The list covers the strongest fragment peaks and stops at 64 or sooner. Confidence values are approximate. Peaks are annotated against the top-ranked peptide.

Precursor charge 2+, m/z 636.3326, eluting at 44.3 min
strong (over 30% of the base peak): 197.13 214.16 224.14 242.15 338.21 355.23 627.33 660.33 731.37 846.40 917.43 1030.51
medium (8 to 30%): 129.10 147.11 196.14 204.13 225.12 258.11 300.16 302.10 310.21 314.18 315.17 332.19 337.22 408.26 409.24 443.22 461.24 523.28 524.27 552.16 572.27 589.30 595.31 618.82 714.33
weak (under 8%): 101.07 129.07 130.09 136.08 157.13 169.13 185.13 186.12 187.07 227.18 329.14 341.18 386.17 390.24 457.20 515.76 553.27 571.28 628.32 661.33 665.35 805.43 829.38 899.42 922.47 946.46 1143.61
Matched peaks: y1+ = 147.11, y2+ = 204.13, y3+ = 332.19, y4+ = 461.24, y5+ = 589.30, y6+ = 660.33, y7+ = 731.37, y8+ = 846.40, y9+ = 917.43, y10+ = 1030.51, y10++ = 515.76, y11+ = 1143.61, b2+ = 242.15, b3+ = 355.23, y1-H2O+ = 129.10, y1-NH3+ = 130.09, y2-H2O+ = 186.12, y3-NH3+ = 315.17, y4-H2O+ = 443.22, y5-H2O+ = 571.28, y5-NH3+ = 572.27, y8-NH3+ = 829.38, y9-H2O+ = 899.42, b2-H2O+ = 224.14, b2-NH3+ = 225.12, b3-H2O+ = 337.22, b3-NH3+ = 338.21, b4-H2O+ = 408.26, b4-NH3+ = 409.24, b5-H2O+ = 523.28, b5-NH3+ = 524.27, b6-NH3+ = 595.31, b9-H2O+ = 922.47, a1+ = 101.07, a2+ = 214.16, parent-H2O++ = 627.33, LA-CO internal = 157.13, LA internal = 185.13, AD internal = 187.07, LL internal = 227.18, QE internal = 258.11, LAD internal = 300.16, AQE internal = 329.14, QEQ internal = 386.17, AQEQ internal = 457.20
Matches:
* QLLADAAQEQGK 99%
Modified residues: none
Error: -0.9 ppm
Matched intensity: 86%
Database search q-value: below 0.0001
Taxon: Liquorilactobacillus hordei
Residues the ladder does not order: none

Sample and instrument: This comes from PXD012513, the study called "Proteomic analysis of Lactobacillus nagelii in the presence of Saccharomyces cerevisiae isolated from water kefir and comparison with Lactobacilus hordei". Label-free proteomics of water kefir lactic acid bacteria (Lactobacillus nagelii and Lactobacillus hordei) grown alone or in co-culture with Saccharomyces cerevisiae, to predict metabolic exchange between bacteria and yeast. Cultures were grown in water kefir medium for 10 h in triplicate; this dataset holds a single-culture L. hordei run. The sample: organism: Liquorilactobacillus hordei; strain: TMW 1.1822; material: whole culture cells; treatment: none (single culture); time: 10 hour; medium: water kefir medium. Peptides were generated by digestion with trypsin. Recorded with HCD fragmentation (instrument: Q Exactive HF).